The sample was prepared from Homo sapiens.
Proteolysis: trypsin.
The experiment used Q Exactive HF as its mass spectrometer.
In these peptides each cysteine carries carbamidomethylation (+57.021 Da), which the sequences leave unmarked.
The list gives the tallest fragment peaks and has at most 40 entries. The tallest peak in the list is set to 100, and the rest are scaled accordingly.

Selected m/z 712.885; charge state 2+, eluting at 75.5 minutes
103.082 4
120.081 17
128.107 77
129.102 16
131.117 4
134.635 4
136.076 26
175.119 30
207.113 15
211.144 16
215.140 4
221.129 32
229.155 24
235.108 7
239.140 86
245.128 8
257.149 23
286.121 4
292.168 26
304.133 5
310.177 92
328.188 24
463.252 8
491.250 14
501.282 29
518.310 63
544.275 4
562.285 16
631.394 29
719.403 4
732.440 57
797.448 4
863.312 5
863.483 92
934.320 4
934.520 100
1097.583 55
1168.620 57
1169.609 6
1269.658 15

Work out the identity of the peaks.
120.08 immonium F
128.11 a1
136.08 immonium Y
175.12 y1
207.11 internal AY-CO
211.14 internal IP
215.14 internal TI
229.16 a2
235.11 internal AY
239.14 b2-H2O
245.13 internal PF
257.15 b2
286.12 internal AMT-H2O
304.13 internal AMT
310.18 b3-H2O
328.19 b3
491.25 b4
501.28 y4-NH3
518.31 y4
544.28 b5-H2O
562.29 b5
631.39 y5
732.44 y6
863.48 y7
934.52 y8
1097.58 y9
1168.62 y10
1269.66 y11

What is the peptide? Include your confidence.
(ac)-LTAYAMTIPFVR 85%